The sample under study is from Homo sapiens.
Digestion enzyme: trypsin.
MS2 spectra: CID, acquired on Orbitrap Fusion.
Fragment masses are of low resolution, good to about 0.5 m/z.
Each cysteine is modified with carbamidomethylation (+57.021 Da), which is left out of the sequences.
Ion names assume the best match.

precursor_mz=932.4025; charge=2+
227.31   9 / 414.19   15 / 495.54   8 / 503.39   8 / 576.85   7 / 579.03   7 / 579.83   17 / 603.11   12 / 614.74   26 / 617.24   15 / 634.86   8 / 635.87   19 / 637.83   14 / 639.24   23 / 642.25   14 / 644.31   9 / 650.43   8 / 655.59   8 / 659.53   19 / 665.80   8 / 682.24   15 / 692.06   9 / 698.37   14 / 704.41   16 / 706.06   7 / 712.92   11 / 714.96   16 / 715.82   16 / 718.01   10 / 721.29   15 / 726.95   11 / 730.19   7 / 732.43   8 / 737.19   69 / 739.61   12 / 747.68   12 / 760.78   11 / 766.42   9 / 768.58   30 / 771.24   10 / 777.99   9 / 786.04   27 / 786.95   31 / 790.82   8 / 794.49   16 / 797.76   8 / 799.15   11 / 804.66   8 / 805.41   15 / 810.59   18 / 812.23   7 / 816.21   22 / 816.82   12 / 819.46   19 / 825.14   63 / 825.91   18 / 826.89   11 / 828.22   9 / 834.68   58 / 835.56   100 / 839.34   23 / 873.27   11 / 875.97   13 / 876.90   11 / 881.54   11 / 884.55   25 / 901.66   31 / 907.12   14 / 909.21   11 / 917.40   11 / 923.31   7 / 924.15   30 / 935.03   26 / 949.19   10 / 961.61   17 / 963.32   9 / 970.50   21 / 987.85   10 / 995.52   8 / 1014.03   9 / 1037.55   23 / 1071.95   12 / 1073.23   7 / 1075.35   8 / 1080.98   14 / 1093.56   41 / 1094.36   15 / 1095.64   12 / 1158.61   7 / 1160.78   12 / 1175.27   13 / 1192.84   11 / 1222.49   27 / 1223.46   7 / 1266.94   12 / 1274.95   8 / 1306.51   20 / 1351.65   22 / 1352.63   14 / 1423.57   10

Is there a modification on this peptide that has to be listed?
None.

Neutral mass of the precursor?
The neutral mass is 1862.790 Da, from (m/z − 1.00728) × 2.

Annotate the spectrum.
227.31 b2, 495.54 b6-H2O, 747.68 y13^2, 790.82 y14^2, 819.46 y15^2, 835.56 y7, 875.97 y16^2, 1075.35 y9-H2O, 1093.56 y9, 1158.61 b11, 1222.49 y10, 1223.46 y10 13C, 1351.65 y11, 1352.63 y11 13C

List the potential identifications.
LLGSAAEEEEEEEEDGK (confidence 99%)

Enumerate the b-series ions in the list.
b2 and b11.

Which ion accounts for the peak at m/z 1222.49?
The identity of the m/z 1222.49 peak is y10: the last 10 residues (EEEEEEEDGK), charge 1+.

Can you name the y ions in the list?
y7, y9, y10, y11, y13, y14, y15 and y16.